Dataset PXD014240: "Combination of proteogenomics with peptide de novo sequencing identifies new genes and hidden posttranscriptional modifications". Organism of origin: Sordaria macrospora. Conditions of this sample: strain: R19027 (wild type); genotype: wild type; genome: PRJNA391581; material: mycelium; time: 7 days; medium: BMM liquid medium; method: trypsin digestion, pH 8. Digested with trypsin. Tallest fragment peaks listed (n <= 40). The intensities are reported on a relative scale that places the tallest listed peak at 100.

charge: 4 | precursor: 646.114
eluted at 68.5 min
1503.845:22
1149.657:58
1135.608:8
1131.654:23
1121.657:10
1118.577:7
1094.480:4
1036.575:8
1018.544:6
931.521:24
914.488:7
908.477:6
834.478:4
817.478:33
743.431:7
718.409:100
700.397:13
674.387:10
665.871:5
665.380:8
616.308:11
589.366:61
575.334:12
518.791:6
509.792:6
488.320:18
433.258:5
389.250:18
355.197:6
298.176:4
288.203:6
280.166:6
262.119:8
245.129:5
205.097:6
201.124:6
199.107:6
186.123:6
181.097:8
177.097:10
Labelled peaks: y(2) +LR = 288.20; y(3) +T = 389.25; y(4) +V = 488.32; y(5) +T = 589.37; y(6) +E = 718.41; y(7) +V = 817.48; y(8) +N = 931.52; y(10) +GF = 1135.61; b(7) = 834.48; b(9) +TT = 1036.58; b(9)++ = 518.79; b(10) +I = 1149.66; b(10)++ = 575.33; b(12)++ +PT = 674.39; b(14) +VG = 1503.85; y(3)-H2O++ = 186.12; y(6)-H2O = 700.40; y(8)-NH3 = 914.49; y(10)-NH3 = 1118.58; b(9)-H2O++ = 509.79; b(10)-H2O = 1131.65; b(12)-H2O++ = 665.38; b(12)-NH3++ = 665.87; b(14)-H2O++ = 743.43; internal PT-H2O = 181.10; internal PT = 199.11; internal VT = 201.12; internal GF = 205.10; internal FN = 262.12; internal PTV-H2O = 280.17; internal PTV = 298.18; internal PTVG = 355.20; internal PTVGFN = 616.31
Putative IDs:
1. LKLQDHVTTIPTVGFNVETVTLR, almost certain
Formula: C116H193N31O35; Calculated monoisotopic mass: 2580.4275 Da; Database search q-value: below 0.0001; Protein: ADP-ribosylation factor 6 (SMACR_06922, A0A8S8ZYF3); Position in protein: 38-60; Precursor neutral mass: 2580.427 Da; Order taken from the database: L1-V7, P11-T12, L22-R23